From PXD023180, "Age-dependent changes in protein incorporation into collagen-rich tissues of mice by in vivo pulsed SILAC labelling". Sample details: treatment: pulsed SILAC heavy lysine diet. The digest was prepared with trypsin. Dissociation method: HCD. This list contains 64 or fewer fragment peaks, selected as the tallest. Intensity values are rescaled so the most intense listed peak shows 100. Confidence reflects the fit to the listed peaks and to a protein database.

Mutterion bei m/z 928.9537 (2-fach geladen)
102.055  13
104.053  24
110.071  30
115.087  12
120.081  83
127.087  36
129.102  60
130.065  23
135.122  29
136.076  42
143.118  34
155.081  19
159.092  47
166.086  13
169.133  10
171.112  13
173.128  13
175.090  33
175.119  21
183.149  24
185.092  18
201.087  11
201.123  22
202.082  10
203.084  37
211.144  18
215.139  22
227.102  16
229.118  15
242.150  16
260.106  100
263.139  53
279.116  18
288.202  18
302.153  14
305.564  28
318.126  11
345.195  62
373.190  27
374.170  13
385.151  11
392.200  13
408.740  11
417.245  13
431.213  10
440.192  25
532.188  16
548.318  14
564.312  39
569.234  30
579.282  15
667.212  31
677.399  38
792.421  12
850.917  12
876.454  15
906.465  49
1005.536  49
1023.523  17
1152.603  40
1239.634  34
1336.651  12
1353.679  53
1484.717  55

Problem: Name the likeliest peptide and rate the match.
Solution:
1. AMGIMNSFVNDIFERI | very high

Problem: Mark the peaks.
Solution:
m/z 288.202: y2 +RI
m/z 417.245: y3 +E
m/z 564.312: y4 +F
m/z 677.399: y5 +I
m/z 792.421: y6 +D
m/z 906.465: y7 +N
m/z 1005.536: y8 +V
m/z 1152.603: y9 +F
m/z 1239.634: y10 +S
m/z 1353.679: y11 +N
m/z 1484.717: y12 +M
m/z 203.084: b2 +AM
m/z 260.106: b3 +G
m/z 373.190: b4 +I
m/z 1336.651: y11-17
m/z 175.090: a2
m/z 345.195: a4
m/z 143.118: int(GI-28)
m/z 171.112: int(GI)
m/z 201.123: int(DI-28)
m/z 202.082: int(NS)
m/z 229.118: int(DI)
m/z 302.153: int(MGI)
m/z 102.055: immonium E
m/z 104.053: immonium M
m/z 120.081: immonium F

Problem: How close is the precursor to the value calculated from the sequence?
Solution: Computed m/z 928.9553, giving -1.7 ppm error.